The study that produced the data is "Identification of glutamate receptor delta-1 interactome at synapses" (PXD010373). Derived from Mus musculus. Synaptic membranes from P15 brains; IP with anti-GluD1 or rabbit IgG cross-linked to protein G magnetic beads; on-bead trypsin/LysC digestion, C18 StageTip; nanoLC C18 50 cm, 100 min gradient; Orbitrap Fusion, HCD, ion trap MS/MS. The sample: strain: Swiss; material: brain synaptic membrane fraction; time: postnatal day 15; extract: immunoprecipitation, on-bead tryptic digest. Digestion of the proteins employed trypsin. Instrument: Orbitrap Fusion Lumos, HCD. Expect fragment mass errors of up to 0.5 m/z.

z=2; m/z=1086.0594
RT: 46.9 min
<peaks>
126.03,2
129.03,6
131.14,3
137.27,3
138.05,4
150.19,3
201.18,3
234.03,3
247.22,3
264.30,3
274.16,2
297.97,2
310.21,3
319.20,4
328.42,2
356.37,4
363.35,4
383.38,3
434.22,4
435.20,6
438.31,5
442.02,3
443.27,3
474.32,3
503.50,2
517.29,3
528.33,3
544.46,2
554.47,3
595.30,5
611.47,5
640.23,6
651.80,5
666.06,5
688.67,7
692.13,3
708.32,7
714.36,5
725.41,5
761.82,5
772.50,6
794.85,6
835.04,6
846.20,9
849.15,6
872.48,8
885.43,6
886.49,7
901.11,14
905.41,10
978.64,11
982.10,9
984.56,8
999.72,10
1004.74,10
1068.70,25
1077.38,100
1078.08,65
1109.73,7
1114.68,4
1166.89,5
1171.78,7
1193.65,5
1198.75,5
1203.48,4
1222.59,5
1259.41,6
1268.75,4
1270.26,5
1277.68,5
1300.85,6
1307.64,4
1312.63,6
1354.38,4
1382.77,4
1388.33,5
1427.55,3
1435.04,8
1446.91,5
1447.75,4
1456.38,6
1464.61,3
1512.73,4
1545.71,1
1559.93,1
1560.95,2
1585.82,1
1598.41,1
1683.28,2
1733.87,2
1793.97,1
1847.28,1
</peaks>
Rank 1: QSSATHLFTLTVLSNHASEK
P(correct): 99%
Other candidates: nothing close
Modifications: none
Elemental formula: C94H151N27O32
Mass error: +1.1 ppm
Explained intensity: 38%
Bonds covered: 11 of 19
Taxon: Mus musculus
Measured neutral mass: 2170.104 Da
Peak identities:
m/z 1077.38: prec-H2O 2+
m/z 1068.70: b10-H2O or y10-NH3
m/z 978.64: y18 2+
m/z 905.41: b17 2+
m/z 984.56: y9
m/z 872.48: b8
m/z 708.32: b7-NH3
m/z 885.43: y8
m/z 849.15: y15 2+
m/z 772.50: y7
m/z 1198.75: y11
m/z 725.41: b7
m/z 595.30: b6-NH3
m/z 1446.91: y13
m/z 1447.75: y13 isotope
m/z 1268.75: b12-H2O
m/z 363.35: y3
m/z 434.22: y4
m/z 1382.77: b13-NH3
m/z 356.37: b4-H2O
m/z 1559.93: y14